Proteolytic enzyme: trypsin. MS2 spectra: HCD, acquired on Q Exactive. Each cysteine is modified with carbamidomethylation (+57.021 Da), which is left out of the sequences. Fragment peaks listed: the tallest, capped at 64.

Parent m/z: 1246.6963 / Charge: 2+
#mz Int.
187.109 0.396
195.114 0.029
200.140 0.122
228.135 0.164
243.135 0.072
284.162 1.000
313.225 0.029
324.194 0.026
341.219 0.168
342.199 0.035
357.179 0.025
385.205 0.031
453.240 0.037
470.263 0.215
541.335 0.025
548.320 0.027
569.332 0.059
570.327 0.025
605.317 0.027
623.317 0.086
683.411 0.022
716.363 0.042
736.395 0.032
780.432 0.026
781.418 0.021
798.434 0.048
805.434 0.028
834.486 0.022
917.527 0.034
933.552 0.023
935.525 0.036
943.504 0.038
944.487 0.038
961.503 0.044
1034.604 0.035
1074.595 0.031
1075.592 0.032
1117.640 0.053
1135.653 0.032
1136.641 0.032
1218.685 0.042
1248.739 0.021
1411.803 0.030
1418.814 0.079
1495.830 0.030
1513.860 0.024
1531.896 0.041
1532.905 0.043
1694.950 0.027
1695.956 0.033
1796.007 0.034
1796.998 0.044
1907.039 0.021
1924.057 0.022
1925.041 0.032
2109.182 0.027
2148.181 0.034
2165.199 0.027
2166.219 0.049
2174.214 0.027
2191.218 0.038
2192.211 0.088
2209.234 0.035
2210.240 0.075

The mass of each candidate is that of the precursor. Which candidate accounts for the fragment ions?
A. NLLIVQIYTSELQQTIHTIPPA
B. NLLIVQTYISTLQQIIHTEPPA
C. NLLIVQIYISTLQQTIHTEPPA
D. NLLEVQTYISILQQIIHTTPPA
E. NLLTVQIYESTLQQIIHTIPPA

NLLEVQTYISILQQIIHTTPPA (D). For the b and y ions, the match counts are 6 for A, 5 for B, 5 for C, 19 for D and 9 for E.

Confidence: near certain, 99%
Assigned peaks: y2 at 187.109, internal PP at 195.114, a2 at 200.140, b2 at 228.135, internal LE at 243.135, y3 at 284.162, a3 at 313.225, b3-NH3 at 324.194, b3 at 341.219, internal EVQ at 357.179, y4 at 385.205, b4-NH3 at 453.240, b4 at 470.263, a5 at 541.335, b5 at 569.332, y6 at 623.317, y7 at 736.395, b7-H2O at 780.432, b7-NH3 at 781.418, b7 at 798.434, b8-H2O at 943.504, b8-NH3 at 944.487, b8 at 961.503, b9 at 1074.595, b9+i at 1075.592, y11 at 1218.685, y13 at 1418.814, y14-H2O at 1513.860, y14 at 1531.896, y14+i at 1532.905, y15 at 1694.950, y15+i at 1695.956, y16 at 1796.007, y16+i at 1796.998, y17-NH3 at 1907.039, y17 at 1924.057, b19-H2O at 2191.218, b19-NH3 at 2192.211, b19 at 2209.234, b19+i at 2210.240